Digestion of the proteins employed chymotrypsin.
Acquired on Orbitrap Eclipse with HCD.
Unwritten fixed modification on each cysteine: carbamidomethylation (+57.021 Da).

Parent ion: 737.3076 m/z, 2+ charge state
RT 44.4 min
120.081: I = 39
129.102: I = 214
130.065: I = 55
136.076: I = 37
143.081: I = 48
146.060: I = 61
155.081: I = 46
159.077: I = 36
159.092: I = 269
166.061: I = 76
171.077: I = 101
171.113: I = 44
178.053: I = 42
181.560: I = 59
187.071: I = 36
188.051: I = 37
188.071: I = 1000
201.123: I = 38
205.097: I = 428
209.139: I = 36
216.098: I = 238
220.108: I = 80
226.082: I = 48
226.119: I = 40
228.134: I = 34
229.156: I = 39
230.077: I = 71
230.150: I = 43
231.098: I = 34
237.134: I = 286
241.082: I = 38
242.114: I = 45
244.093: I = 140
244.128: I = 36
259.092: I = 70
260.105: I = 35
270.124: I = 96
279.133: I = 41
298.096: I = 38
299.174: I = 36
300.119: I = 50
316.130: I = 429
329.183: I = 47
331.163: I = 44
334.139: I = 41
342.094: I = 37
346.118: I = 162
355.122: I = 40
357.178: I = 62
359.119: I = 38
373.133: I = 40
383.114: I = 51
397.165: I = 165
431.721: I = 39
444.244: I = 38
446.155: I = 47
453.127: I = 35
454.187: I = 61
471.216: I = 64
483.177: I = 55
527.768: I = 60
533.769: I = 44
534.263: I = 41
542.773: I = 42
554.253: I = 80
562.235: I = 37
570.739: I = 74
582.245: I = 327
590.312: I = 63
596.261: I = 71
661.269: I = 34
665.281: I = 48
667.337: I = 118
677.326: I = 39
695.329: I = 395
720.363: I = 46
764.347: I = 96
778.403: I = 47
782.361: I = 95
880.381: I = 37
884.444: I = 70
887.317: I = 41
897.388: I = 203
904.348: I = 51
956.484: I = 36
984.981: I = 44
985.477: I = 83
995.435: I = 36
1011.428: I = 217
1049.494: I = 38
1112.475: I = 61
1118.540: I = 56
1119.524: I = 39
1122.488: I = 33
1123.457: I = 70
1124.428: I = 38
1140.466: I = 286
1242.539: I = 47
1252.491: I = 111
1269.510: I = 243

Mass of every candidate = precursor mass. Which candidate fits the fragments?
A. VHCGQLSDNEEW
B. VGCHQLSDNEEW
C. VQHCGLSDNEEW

A.

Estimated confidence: 0.99
Annotation: y1 (205.10), y2 (334.14), b2 (237.13), b3 (397.17), b4 (454.19), b5 (582.25), b6 (695.33), b7 (782.36), b8 (897.39), b9 (1011.43), b10 (1140.47), b10^2 (570.74), b11 (1269.51), y2-H2O (316.13), b7-H2O (764.35), b11-NH3 (1252.49), a2 (209.14), a5 (554.25), a6 (667.34), a10 (1112.48), internal LS (201.12), internal NE-CO (216.10), internal NE-H2O (226.08), internal DN (230.08), internal EE-CO (231.10), internal EE-H2O (241.08), internal NE (244.09), internal EE (259.09), internal HC (298.10), internal GQL (299.17), internal QLS (329.18), internal CGQ (346.12), internal NEE-H2O (355.12), internal DNE (359.12), internal NEE (373.13), internal SDNE (446.16), internal HCGQ (483.18), W immonium (159.09)